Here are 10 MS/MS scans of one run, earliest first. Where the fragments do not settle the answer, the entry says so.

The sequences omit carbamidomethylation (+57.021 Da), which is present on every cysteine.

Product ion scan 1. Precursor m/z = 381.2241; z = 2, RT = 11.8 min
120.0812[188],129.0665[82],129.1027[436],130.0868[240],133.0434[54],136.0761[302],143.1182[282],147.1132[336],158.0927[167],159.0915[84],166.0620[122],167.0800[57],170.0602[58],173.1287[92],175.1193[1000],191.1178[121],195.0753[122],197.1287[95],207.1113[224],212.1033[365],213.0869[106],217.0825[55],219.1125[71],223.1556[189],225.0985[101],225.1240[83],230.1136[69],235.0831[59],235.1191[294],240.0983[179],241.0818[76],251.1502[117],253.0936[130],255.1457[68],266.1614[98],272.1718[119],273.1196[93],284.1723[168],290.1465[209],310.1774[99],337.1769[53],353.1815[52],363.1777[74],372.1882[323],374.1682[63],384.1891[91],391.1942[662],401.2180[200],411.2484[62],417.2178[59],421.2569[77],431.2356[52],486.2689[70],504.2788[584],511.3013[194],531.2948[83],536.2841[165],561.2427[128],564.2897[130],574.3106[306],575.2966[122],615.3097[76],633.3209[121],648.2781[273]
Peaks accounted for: y1-NH3 at 158.0927; y1 at 175.1193; a2 at 223.1556; b2 at 251.1502; y5 at 511.3013
Best hit: HLPPAAR (moderate, 80%) or anything else (very low, 20%)

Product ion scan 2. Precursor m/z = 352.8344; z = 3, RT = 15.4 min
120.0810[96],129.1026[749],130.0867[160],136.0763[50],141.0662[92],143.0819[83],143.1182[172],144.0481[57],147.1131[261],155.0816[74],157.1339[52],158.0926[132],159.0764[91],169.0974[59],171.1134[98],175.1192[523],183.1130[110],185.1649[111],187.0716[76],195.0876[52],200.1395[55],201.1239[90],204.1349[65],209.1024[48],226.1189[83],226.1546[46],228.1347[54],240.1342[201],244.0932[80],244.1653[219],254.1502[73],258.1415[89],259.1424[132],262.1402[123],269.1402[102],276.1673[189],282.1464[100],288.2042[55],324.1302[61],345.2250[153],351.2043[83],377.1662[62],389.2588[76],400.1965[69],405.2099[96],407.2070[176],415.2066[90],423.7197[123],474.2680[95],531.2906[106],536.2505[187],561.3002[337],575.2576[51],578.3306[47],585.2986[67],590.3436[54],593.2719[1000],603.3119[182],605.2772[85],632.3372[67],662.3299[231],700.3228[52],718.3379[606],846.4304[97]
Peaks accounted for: y1-NH3 at 158.0926; a2 at 159.0764; y1 at 175.1192; b2 at 187.0716; y6(2+) at 400.1965; y4 at 531.2906; y5 at 662.3299
Best hit: ADAHMNIER (high, 90%)
Modifications: none

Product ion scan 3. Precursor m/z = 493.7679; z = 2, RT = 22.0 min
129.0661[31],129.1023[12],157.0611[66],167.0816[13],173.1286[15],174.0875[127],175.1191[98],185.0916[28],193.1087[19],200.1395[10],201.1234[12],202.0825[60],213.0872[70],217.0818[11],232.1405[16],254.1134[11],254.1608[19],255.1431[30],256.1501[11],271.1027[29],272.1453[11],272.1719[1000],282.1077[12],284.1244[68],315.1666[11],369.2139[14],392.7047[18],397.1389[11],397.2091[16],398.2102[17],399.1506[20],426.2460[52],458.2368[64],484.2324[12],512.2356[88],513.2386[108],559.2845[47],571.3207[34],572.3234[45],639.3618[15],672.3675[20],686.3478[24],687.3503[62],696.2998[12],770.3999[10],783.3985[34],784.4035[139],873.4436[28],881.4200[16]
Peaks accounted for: a2 at 173.1286; y1 at 175.1191; b2 at 201.1234; y2 at 232.1405; b3 at 315.1666; y4 at 458.2368; y5 at 559.2845; y6 at 672.3675; y8 at 873.4436
Best hit: LSNLTPEGR (high, 90%)
Modifications: none

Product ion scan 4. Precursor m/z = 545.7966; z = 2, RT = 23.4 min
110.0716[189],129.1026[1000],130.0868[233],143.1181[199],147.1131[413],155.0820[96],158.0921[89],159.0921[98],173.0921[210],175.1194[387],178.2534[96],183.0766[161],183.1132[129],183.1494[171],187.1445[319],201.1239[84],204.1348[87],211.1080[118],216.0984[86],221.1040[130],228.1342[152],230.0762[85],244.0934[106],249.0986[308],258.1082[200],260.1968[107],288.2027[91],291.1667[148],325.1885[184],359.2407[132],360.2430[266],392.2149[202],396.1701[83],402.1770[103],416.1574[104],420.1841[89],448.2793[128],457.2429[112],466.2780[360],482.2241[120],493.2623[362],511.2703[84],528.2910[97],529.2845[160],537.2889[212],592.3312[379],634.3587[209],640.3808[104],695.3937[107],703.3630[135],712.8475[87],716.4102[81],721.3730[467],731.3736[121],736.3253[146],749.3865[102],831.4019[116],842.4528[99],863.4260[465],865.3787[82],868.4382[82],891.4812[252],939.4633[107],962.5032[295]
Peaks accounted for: y1-H2O at 129.1026; y1-NH3 at 130.0868; y1 at 147.1131; Imm-W at 159.0921; y2 at 260.1968; b3-NH3 at 325.1885; NDW internal at 416.1574; y4 at 448.2793; b4 at 457.2429; parent-NH3(2+) at 537.2889; y5 at 634.3587; y6-H2O at 731.3736; y6 at 749.3865; b7 at 831.4019; y7 at 863.4260; y8 at 962.5032
Best hit: KVNDWSTIK (very high, 99%)
Modifications: none
Another precursor seems to contribute: EAGLEVTTSGK, charge 2, m/z 546.28; its peaks: y2 at 204.1348; b3 at 258.1082; y3 at 291.1667; y4 at 392.2149; y5 at 493.2623; y6 at 592.3312; y7 at 721.3730; y9 at 891.4812

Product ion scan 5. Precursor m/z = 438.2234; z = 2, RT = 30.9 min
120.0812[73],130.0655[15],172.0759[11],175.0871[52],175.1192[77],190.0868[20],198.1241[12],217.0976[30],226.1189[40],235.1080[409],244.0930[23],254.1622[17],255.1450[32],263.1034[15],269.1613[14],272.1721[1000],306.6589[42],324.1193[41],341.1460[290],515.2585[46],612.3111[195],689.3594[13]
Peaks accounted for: y1 at 175.1192; y7 at 689.3594
Best hit: WGGELASR (high, 90%)
Modifications: none

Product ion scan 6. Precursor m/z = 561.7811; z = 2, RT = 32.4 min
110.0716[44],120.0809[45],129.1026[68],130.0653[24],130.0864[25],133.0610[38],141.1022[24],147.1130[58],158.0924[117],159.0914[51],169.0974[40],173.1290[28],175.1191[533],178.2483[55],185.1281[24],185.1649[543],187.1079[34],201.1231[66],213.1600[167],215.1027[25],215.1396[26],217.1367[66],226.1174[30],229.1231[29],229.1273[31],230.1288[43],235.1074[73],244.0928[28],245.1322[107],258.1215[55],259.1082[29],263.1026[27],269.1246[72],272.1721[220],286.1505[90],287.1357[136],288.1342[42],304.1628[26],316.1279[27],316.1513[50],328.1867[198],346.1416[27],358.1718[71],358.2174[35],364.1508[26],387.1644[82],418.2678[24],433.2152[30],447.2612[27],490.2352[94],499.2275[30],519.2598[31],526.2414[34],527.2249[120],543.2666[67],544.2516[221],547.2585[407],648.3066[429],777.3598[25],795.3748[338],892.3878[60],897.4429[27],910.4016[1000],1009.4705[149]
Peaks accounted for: Imm-F at 120.0809; y1-NH3 at 158.0924; y1 at 175.1191; a2 at 185.1649; VD-CO internal at 187.1079; b2 at 213.1600; VD internal at 215.1027; DF-CO internal at 235.1074; DF internal at 263.1026; b3 at 328.1867; DFT-H2O internal at 346.1416; DFT internal at 364.1508; y5 at 433.2152; y6 at 490.2352; y7 at 547.2585; y8 at 648.3066; y9-H2O at 777.3598; y9 at 795.3748; y10-H2O at 892.3878; y10 at 910.4016; y11 at 1009.4705
Best hit: IVDFTGGGGGSR (very high, 99%)
Modifications: none

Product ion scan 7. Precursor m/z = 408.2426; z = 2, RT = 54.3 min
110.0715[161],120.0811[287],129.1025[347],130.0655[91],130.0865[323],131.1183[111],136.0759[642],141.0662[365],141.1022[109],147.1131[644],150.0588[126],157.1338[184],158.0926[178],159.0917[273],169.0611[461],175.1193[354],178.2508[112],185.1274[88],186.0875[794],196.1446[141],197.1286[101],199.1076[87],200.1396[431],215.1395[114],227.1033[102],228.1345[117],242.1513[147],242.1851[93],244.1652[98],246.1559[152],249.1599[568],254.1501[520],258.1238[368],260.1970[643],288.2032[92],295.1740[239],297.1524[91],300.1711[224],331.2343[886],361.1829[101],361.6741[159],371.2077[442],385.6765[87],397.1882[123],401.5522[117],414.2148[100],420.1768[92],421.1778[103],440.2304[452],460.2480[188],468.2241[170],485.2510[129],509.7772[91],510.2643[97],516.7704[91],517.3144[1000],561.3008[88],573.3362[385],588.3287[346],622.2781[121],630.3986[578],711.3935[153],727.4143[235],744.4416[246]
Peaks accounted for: y1-H2O at 129.1025; y1-NH3 at 130.0865; y1 at 147.1131; a2 at 158.0926; Imm-W at 159.0917; b2-NH3 at 169.0611; b2 at 186.0875; y2-H2O at 242.1851; y2 at 260.1970; y3 at 331.2343; IWA internal at 371.2077; NIW internal at 414.2148; b4-NH3 at 468.2241; b4 at 485.2510; y4 at 517.3144; y5 at 630.3986; y6-NH3 at 727.4143; y6 at 744.4416
Best hit: ANIWALK (very high, 99%)
Modifications: none

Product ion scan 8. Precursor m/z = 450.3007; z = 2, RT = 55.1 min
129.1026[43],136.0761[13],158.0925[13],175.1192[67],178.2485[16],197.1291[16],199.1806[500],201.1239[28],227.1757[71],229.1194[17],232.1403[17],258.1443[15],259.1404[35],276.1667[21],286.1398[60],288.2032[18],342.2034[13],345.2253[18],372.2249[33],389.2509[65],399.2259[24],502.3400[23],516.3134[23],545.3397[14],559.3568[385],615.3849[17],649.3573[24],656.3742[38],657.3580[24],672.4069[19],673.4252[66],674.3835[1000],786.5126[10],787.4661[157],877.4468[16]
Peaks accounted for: y1-H2O at 129.1026; a2 at 199.1806; b2 at 227.1757; y7 at 673.4252; y8 at 786.5126
Best hit: IIAAASLLK (high, 90%)
Modifications: none
Another precursor seems to contribute: LIDGILTR, charge 2, m/z 450.78; its peaks: y1 at 175.1192; y2 at 276.1667; b3 at 342.2034; y3 at 389.2509; b4 at 399.2259; y5 at 559.3568; y6 at 674.3835; y7 at 787.4661

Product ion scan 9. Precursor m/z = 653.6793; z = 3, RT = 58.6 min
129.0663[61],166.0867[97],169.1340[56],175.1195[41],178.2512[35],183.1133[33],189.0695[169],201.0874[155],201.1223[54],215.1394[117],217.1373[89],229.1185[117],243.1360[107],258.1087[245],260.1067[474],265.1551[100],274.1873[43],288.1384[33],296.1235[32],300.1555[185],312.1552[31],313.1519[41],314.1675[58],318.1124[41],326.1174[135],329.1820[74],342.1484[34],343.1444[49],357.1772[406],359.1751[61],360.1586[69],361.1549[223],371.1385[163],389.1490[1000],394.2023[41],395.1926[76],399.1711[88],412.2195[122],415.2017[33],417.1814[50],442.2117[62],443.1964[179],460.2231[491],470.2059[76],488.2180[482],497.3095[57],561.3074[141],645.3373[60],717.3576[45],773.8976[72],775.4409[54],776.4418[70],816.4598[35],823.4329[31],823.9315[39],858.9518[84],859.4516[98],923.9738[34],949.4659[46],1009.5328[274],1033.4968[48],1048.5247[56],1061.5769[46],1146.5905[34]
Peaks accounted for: y1 at 175.1195; a2 at 215.1394; b2 at 243.1360; y13(2+) at 717.3576; y14(2+) at 773.8976; y15(2+) at 823.4329; y15(2+) 13C at 823.9315; y16(2+) at 858.9518; y16(2+) 13C at 859.4516; y9 at 1009.5328; y10 at 1146.5905
Best hit: IEAVIDATHPYATTITSR (high, 90%)
Modifications: none

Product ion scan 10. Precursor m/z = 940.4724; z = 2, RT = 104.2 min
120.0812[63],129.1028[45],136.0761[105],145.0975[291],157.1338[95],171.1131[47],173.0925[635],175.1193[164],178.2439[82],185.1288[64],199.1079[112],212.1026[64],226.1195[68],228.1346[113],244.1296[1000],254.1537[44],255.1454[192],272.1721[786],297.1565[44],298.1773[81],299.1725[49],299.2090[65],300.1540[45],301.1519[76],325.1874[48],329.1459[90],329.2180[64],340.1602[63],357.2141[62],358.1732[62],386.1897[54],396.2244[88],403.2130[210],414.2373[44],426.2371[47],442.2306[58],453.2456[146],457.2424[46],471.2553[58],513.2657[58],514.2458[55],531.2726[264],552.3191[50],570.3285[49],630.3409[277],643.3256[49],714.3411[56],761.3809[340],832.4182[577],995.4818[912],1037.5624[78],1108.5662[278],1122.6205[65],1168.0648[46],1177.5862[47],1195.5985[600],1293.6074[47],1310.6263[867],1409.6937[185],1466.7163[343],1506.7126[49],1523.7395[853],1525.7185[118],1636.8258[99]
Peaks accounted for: Imm-Y at 136.0761; a2 at 145.0975; AL-CO internal at 157.1338; LG internal at 171.1131; b2 at 173.0925; y1 at 175.1193; AL internal at 185.1288; b3-H2O at 226.1195; VQ internal at 228.1346; b3 at 244.1296; y2-NH3 at 255.1454; y2 at 272.1721; ALGG internal at 299.1725; GGVD internal at 329.1459; a4 at 329.2180; b4 at 357.2141; y3-NH3 at 386.1897; b5-H2O at 396.2244; y3 at 403.2130; b5 at 414.2373; b6-H2O at 453.2456; b6 at 471.2553; y4-NH3 at 514.2458; y4 at 531.2726; b7-H2O at 552.3191; b7 at 570.3285; y5 at 630.3409; y6 at 761.3809; y7 at 832.4182; y8 at 995.4818; y9 at 1108.5662; y10-H2O at 1177.5862; y10 at 1195.5985; y11-NH3 at 1293.6074; y11 at 1310.6263; y12 at 1409.6937; y13 at 1466.7163; y14-NH3 at 1506.7126; y14 at 1523.7395; y15 at 1636.8258
Best hit: TAALGGVDSLYAMVQMPR (very high, 99%)
Modifications: none

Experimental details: Origin (species): Moorella thermoacetica ATCC 39073. Sample details: strain: ATCC 39073. Protein digestion was performed with trypsin. MS/MS on Orbitrap Fusion Lumos, fragmentation by HCD.